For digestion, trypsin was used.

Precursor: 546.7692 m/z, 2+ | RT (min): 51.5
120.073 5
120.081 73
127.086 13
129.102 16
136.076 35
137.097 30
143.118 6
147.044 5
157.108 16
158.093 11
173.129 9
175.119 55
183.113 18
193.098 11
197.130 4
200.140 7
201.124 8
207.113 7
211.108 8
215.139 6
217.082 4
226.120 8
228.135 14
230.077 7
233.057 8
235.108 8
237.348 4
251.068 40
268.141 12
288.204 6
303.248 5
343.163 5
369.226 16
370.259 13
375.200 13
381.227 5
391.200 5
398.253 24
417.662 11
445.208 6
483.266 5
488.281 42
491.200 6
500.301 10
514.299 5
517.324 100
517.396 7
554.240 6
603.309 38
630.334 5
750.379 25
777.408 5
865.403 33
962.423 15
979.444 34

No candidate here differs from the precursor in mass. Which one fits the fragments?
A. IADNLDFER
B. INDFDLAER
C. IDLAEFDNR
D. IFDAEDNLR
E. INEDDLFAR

B fits best. Matches (b and y ions) = 2 for A, 9 for B, 2 for C, 3 for D and 4 for E.

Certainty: 99%
Fragment matches:
- y1, 175.119
- y3, 375.200
- y4, 488.281
- y5, 603.309
- y6, 750.379
- y7, 865.403
- y8, 979.444
- b2, 228.135
- b3, 343.163
- y1-H2O, 157.108
- y1-NH3, 158.093
- y8-NH3, 962.423
- b2-NH3, 211.108
- a2, 200.140
- int ND, 230.077
- immonium F, 120.081